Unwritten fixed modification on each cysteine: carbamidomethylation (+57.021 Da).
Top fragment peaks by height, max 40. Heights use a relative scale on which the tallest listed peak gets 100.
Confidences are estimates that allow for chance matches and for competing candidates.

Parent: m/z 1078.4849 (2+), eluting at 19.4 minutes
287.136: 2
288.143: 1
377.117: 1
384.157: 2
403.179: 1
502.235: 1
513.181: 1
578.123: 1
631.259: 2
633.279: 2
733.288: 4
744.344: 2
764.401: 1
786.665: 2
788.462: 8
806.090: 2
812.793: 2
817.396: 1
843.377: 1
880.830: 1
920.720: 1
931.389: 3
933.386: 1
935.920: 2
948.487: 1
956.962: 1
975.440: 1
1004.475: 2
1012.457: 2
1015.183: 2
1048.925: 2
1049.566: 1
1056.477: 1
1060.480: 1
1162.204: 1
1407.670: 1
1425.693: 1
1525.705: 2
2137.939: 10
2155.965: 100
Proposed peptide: EDTCARPTPGAGAQIETNPGN (90%)
PTMs: only the fixed ones
Molecular formula: C86H138N28O35S
Calculated monoisotopic mass: 2154.9600 Da
Bond coverage: 7 of 20
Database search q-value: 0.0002
Source protein: TonB-dependent receptor (CCNA_00210, A0A0H3C4Q2)
Location: 276-296
Taxon: Caulobacter vibrioides
Measured neutral mass: 2154.955 Da
Fragment assignments:
287.136	y3
384.157	y4-NH3
502.235	y5
631.259	y6
733.288	b6
744.344	y7
817.396	y17-NH3²⁺
931.389	b8
975.440	b19-NH3²⁺
1012.457	b20²⁺
1525.705	b15
2155.965	prec

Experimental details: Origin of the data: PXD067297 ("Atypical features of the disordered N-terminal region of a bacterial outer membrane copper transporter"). The sample is from Caulobacter vibrioides NA1000. Experimental condition: strain: NA1000; medium: PYE. Proteins were proteolysed with trypsin. Data acquired on timsTOF Pro.